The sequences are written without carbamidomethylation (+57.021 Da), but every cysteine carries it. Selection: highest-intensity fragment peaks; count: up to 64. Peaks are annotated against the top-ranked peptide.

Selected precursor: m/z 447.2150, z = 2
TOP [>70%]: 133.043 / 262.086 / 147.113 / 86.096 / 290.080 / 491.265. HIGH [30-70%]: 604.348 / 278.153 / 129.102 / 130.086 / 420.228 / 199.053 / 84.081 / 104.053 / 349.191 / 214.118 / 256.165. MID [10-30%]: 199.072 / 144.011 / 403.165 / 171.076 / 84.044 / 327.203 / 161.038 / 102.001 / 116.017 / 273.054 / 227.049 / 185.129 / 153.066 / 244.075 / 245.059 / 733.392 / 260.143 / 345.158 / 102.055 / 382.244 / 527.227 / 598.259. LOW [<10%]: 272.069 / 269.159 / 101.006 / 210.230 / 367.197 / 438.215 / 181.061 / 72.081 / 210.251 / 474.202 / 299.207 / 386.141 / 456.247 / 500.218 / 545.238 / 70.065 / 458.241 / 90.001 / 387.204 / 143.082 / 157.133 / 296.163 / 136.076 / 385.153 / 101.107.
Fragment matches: 147.113 = y1, 420.228 = y3, 491.265 = y4, 604.348 = y5, 733.392 = y6, 367.197 = y6 2+, 290.080 = b2, 403.165 = b3, 474.202 = b4, 129.102 = y1-H2O, 130.086 = y1-NH3, 272.069 = b2-H2O, 385.153 = b3-H2O, 133.043 = a1, 262.086 = a2, 157.133 = int LA-CO, 185.129 = int LA, 345.158 = int LAC, 458.241 = int LACI, 84.044 = imm(E-H2O), 84.081 = imm(K-NH3), 86.096 = imm(L/I), 101.107 = imm(K), 102.055 = imm(E)
Proposed peptide: CELACIK
Confidence: 99%
Modified residues: only the fixed ones | Share of listed intensity explained: 60% | Cleavages seen: 5 of 6 | Species: Homo sapiens | Precursor neutral mass: 892.415 Da | Order taken from the database: C5-I6

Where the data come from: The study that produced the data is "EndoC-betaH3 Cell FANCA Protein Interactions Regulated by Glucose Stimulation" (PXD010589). organism=Homo sapiens.